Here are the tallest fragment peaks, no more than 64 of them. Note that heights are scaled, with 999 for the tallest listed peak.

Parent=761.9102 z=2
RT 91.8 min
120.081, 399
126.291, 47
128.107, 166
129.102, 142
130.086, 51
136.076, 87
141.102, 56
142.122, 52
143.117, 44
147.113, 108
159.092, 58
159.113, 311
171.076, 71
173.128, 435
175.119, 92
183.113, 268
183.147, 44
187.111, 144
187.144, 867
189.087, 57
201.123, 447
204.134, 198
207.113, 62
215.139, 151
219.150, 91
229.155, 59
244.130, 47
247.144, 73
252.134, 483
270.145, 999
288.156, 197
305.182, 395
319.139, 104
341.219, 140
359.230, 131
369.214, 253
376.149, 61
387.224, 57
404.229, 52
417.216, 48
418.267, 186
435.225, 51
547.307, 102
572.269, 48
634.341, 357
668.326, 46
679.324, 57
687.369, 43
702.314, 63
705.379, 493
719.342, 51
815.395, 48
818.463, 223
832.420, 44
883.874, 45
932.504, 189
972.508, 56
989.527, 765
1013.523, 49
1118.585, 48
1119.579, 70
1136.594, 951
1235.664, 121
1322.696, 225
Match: VTSVFGNLASEITGK
Reliability: 99%
Lower-ranked matches: none found
Modifications: none
Calculated monoisotopic mass: 1521.8039 Da
Error: +1.3 ppm
Intensity explained: 78%
Cleavages seen: 13 of 14
Neutral mass: 1521.806 Da
Assignments: 120.081 F immonium, 129.102 y1-H2O, 130.086 y1-NH3, 147.113 y1, 171.076 int. TS-H2O, 173.128 a2, 183.113 b2-H2O, 187.144 int. IT-CO, 189.087 int. TS, 201.123 b2, 204.134 y2, 215.139 int. IT, 219.150 int. VF-CO, 247.144 int. VF, 270.145 b3-H2O, 288.156 b3, 305.182 y3, 319.139 int. FGN, 359.230 a4, 369.214 b4-H2O, 387.224 b4, 418.267 y4, 435.225 int. TSVF, 547.307 y5, 634.341 y6, 687.369 y7-H2O, 705.379 y7, 818.463 y8, 932.504 y9, 972.508 y10-NH3, 989.527 y10, 1118.585 y11-H2O, 1136.594 y11, 1235.664 y12, 1322.696 y13

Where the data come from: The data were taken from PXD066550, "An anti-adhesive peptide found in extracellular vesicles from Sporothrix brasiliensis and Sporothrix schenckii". Source organism: Sporothrix sp. The sample was digested using trypsin. Mass spectrometer Orbitrap Exploris 480, fragmentation HCD.